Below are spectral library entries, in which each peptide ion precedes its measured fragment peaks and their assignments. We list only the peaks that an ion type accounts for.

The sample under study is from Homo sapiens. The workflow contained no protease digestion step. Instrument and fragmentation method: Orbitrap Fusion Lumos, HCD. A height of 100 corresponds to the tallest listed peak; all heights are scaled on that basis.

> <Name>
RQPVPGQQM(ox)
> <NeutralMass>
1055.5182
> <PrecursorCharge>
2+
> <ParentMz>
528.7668
• 127.087=1 <internal PG-CO>
• 155.081=1 <internal PG>
• 166.053=19 <y(1)>
• 257.172=1 <a(2)>
• 276.101=12 <y(2)-H2O>
• 277.085=15 <y(2)-NH3>
• 283.140=8 <internal PGQ>
• 285.167=10 <b(2)>
• 294.112=10 <y(2)>
• 382.216=3 <b(3)>
• 404.160=3 <y(3)-H2O>
• 405.143=2 <y(3)-NH3>
• 411.199=8 <internal PGQQ>
• 422.170=1 <y(3)>
• 446.244=2 <b(8) 2+>
• 453.293=31 <a(4)>
• 462.165=1 <y(4)-NH3>
• 464.263=1 <b(4)-NH3>
• 479.193=2 <y(4)>
• 481.288=100 <b(4)>
• 496.767=2 <precursor-CH4SO 2+>
• 512.246=8 <y(5)-CH4SO>
• 519.762=2 <precursor-H2O 2+>
• 559.218=18 <y(5)-NH3>
• 576.245=61 <y(5)>
• 578.341=2 <b(5)>
• 635.363=10 <b(6)>
• 735.427=11 <a(7)>
• 763.422=39 <b(7)>
• 772.367=3 <y(7)>
• 863.485=9 <a(8)>
• 891.480=21 <b(8)>
END
Confidence in the match: 99%

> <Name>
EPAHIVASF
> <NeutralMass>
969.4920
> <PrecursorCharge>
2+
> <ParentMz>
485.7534
• 110.071=3 <imm. H>
• 120.081=55 <imm. F>
• 131.082=3 <internal AS-CO>
• 159.076=9 <internal AS>
• 166.086=100 <y(1)>
• 181.108=2 <internal AH-CO>
• 209.103=2 <internal AH>
• 235.108=10 <y(2)-H2O>
• 251.151=3 <internal HI>
• 253.118=56 <y(2)>
• 258.145=2 <internal VAS>
• 306.142=7 <y(3)-H2O>
• 315.174=3 <b(6)-H2O 2+>
• 322.187=4 <internal AHI>
• 324.156=2 <y(3)>
• 350.218=2 <internal HIV>
• 394.209=2 <b(8)-H2O 2+>
• 417.188=46 <b(4)-H2O>
• 419.240=5 <internal PAHI>
• 421.256=3 <internal AHIV>
• 435.199=7 <b(4)>
• 518.309=3 <internal PAHIV>
• 520.288=7 <a(5)>
• 530.272=72 <b(5)-H2O>
• 548.283=10 <b(5)>
• 589.346=3 <internal PAHIVA>
• 629.341=80 <b(6)-H2O>
• 647.352=9 <b(6)>
• 690.395=2 <a(7)>
• 700.378=49 <b(7)-H2O>
• 718.389=11 <b(7)>
• 787.410=14 <b(8)-H2O>
• 805.421=6 <b(8)>
END
Confidence in the match: 99%

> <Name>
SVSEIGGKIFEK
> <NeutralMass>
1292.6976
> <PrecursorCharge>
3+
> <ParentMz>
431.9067
• 120.081=9 <imm. F>
• 129.102=19 <y(1)-H2O>
• 130.086=6 <y(1)-NH3>
• 147.113=9 <y(1)>
• 159.113=100 <a(2)>
• 186.124=4 <internal GK>
• 187.108=13 <b(2)>
• 189.087=23 <internal SE-CO>
• 217.082=36 <internal SE>
• 243.146=9 <internal GGK>
• 258.145=3 <y(2)-H2O>
• 356.229=6 <internal IGGK>
• 389.726=6 <y(7) 2+>
• 423.224=11 <y(3)>
• 446.269=19 <y(8) 2+>
• 501.785=7 <y(9)-H2O 2+>
• 536.308=7 <y(4)>
• 554.306=17 <y(10) 2+>
• 721.425=9 <y(6)>
• 760.439=3 <y(7)-H2O>
• 778.446=54 <y(7)>
• 891.530=28 <y(8)>
END
Confidence in the match: 99%